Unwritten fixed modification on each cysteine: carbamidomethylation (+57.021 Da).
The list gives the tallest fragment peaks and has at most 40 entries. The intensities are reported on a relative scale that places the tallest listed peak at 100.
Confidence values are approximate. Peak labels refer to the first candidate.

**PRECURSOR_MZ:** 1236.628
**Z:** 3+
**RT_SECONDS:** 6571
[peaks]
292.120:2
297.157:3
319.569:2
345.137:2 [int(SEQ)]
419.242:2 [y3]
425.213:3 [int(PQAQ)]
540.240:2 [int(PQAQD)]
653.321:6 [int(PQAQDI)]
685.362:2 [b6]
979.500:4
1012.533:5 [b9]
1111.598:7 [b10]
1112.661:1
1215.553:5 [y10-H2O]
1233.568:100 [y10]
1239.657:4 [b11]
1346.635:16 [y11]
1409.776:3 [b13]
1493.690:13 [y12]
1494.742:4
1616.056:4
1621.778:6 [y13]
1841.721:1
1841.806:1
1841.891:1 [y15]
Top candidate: IFPQAQDIVVQGISEQLGYQFIPTEEETQMLR
Posterior probability: 0.90
Molecular formula: C166H259N41O53S
Matched intensity: 88%
Cleavages seen: 11 of 31
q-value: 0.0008
Precursor neutral mass: 3706.862 Da

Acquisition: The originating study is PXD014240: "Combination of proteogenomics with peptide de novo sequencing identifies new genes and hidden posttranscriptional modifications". Sample source (organism): Sordaria macrospora. Sample details: strain: R19027 (wild type); genotype: wild type; genome: PRJNA391581; material: mycelium; time: 7 days; medium: BMM liquid medium; method: trypsin digestion, pH 8. Peptides were generated by digestion with trypsin.